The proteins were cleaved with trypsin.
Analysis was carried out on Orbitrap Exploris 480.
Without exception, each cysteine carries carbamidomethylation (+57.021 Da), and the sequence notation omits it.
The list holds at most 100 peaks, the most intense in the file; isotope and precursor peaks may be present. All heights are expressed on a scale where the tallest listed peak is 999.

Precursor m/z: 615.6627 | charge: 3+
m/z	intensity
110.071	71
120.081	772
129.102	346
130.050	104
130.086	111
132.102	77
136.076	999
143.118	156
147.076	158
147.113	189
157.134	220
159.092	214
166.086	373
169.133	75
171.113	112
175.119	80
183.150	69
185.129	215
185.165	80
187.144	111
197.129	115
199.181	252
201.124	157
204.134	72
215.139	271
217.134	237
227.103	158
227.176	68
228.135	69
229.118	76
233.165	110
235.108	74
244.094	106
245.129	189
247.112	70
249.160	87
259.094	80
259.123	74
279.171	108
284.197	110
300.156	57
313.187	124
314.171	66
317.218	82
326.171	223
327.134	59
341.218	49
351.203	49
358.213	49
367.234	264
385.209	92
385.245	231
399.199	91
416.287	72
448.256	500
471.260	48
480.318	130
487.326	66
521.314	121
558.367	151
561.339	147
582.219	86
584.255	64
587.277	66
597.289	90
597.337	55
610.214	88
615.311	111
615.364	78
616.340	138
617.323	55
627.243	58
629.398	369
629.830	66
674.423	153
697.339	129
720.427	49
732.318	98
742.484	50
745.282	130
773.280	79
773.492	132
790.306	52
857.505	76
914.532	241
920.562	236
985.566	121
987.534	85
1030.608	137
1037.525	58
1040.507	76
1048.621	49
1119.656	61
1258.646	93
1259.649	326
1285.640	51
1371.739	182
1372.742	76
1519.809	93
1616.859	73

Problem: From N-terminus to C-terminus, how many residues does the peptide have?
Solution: Its length is 18 residues.

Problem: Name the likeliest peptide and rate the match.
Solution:
* EEIPEVYAGDIAAAVGLK 99%

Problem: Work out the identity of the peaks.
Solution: 129.102 y1-18, 130.086 y1-17, 136.076 imm. Y, 147.113 y1, 259.094 b2, 317.218 y3, 416.287 y4, 487.326 y5, 629.398 y7, 697.339 b6, 742.484 y8, 857.505 y9, 914.532 y10, 985.566 y11